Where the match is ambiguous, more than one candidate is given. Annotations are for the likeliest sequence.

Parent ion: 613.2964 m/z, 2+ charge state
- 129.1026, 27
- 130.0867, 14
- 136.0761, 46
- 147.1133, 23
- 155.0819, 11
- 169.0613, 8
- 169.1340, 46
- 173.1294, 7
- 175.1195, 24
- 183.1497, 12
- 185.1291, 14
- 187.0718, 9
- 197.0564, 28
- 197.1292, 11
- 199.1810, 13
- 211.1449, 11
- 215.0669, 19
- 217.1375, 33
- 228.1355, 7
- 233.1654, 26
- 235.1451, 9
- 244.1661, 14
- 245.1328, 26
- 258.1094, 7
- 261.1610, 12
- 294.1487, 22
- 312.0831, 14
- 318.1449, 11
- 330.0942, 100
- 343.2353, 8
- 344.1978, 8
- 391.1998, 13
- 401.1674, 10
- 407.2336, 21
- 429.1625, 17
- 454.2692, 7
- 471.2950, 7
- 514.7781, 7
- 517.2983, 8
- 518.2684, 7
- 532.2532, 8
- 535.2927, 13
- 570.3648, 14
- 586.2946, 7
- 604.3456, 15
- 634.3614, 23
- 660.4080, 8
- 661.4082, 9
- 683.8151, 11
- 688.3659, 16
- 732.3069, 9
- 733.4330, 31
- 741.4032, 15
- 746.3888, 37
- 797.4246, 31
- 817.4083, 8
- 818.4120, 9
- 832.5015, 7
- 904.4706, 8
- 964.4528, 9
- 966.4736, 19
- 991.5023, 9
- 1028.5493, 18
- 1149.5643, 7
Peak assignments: 147.1133 y1; 294.1487 y2; 407.2336 y3; 535.2927 y4; 634.3614 y5; 797.4246 y6; 215.0669 b2; 330.0942 b3; 429.1625 b4; 129.1026 y1-H2O; 130.0867 y1-NH3; 343.2353 y3-CH4SO; 471.2950 y4-CH4SO; 518.2684 y4-NH3; 570.3648 y5-CH4SO; 197.0564 b2-H2O; 312.0831 b3-H2O; 187.0718 a2; 401.1674 a4; 391.1998 int. YVQ; 136.0761 Y immonium
Sequence: (+42.01)-DGDVYVQLM(+15.99)K - fairly high, 85%
Calculated monoisotopic mass: 1224.5696 Da; Mass error: +7.0 ppm; Share of listed intensity explained: 44%; Bond coverage: 8 of 9

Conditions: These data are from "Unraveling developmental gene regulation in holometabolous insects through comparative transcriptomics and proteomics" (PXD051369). Sample from Bombyx mori. The sample: material: whole animal; time: pupa, day 3 post-pupation; stage: pupa. For digestion, trypsin was used. The spectra come from Orbitrap Exploris 480, and fragmentation was by HCD.